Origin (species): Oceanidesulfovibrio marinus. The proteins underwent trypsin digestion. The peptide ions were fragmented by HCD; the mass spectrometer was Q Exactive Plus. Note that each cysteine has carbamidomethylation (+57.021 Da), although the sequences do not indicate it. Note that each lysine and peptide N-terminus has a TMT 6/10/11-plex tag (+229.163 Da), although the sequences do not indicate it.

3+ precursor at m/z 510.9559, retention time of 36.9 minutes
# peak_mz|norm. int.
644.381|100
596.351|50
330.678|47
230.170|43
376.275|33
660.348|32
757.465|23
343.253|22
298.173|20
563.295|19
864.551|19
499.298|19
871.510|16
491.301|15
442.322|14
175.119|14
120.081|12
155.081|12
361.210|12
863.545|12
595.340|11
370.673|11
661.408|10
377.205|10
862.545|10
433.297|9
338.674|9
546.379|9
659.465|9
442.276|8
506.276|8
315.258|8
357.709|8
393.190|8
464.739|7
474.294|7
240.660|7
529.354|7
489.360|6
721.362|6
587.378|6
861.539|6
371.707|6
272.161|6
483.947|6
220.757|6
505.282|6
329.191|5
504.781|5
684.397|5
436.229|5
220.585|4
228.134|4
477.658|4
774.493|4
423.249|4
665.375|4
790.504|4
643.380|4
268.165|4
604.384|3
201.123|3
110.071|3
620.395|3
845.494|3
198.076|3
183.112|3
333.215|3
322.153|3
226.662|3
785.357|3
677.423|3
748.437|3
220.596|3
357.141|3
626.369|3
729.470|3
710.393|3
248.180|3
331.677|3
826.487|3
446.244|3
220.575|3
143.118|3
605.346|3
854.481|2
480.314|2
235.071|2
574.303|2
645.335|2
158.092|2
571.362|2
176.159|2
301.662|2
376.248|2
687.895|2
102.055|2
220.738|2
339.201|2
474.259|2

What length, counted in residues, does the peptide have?
Residue count: 12.

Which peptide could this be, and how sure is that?
IVSDLNPGLAM[Oxidation]R 0.99

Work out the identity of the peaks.
y1-NH3	158.092
y1	175.119
cleaved tag	230.170
int PGL	268.165
a1	315.258
y2	322.153
y3-CH4SO	329.191
y6++	330.678
int PGLA	339.201
b1	343.253
y3	393.190
y4-CH4SO	442.276
b2	442.322
y5-CH4SO	499.298
precursor-NH3+++	505.282
y4	506.276
b3	529.354
y5	563.295
y6-CH4SO	596.351
b4-H2O	626.369
b4	644.381
y6	660.348
y7-CH4SO	710.393
a5	729.470
b5	757.465
b6-NH3	854.481
b6	871.510

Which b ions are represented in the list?
b1, b2, b3, b4, b5 and b6.